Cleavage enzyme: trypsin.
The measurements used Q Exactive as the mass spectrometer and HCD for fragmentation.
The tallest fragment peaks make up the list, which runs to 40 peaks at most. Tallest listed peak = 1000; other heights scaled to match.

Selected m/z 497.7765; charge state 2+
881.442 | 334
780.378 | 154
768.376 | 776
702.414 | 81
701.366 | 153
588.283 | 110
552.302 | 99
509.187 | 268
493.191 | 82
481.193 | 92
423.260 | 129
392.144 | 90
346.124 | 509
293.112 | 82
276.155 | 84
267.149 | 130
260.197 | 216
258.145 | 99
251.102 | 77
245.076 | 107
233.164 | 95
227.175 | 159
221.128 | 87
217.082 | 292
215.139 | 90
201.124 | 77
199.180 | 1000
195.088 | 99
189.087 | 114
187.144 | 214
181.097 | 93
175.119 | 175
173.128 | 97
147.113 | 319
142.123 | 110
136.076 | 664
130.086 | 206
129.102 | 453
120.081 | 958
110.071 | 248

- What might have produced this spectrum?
  IISEEYIK
Confidence: very high, 98%

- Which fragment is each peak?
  [(147.113, "y1 +K"), (260.197, "y2 +I"), (423.260, "y3 +Y"), (552.302, "y4 +E"), (768.376, "y6 +SE"), (227.175, "b2 +II"), (129.102, "y1-H2O"), (130.086, "y1-NH3"), (199.180, "a2"), (346.124, "internal SEE"), (509.187, "internal SEEY"), (136.076, "immonium Y")]

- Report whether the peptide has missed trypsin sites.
  It has none.

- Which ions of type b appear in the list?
  b2.

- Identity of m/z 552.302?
  m/z 552.302: y4, the last 4 residues (EYIK), charge 1+.

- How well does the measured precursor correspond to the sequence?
  The calculated m/z is 497.7764, so the error is +0.2 ppm.